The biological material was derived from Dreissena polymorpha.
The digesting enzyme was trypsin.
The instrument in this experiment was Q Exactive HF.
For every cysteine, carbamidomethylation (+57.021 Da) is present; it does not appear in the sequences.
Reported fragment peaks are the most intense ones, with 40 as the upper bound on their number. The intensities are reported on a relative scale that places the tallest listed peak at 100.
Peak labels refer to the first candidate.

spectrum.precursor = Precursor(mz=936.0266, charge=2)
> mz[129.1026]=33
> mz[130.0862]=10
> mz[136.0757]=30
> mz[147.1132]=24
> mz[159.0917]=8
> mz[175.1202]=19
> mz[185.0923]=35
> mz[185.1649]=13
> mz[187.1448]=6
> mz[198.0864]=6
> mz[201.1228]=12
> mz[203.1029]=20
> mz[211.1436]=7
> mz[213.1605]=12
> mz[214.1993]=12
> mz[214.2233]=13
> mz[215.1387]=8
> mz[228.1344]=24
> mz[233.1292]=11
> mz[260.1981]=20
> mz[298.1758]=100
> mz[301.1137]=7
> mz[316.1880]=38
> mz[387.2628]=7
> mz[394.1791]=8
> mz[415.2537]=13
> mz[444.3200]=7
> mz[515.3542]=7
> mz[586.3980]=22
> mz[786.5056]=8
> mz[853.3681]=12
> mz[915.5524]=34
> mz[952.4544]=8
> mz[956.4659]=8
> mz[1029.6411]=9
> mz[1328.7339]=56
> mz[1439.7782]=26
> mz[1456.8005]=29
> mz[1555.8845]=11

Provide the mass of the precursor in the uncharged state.
Applying (m/z − 1.00728) × 2 yields 1870.039 Da.

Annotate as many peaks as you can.
147.11 [y1]; 260.20 [y2]; 444.32 [y4]; 515.35 [y5]; 586.40 [y6]; 786.51 [y8]; 915.55 [y9]; 1328.73 [y13]; 1456.80 [y14]; 1555.88 [y15]; 203.10 [b2]; 316.19 [b3]; 415.25 [b4]; 129.10 [y1-H2O]; 130.09 [y1-NH3]; 1439.78 [y14-NH3]; 185.09 [b2-H2O]; 298.18 [b3-H2O]; 387.26 [a4]; 185.16 [LV-CO internal]; 187.14 [TL-CO internal]; 201.12 [SL internal]; 213.16 [LV internal]; 215.14 [TL internal]; 228.13 [VQ internal]; 301.11 [QGD internal]

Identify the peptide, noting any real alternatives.
TTLVQGDQLESLAAAIIK
Chance of being right: 0.99

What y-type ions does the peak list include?
y1, y2, y4, y5, y6, y8, y9, y13, y14 and y15.

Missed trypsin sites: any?
Missed cleavages: none.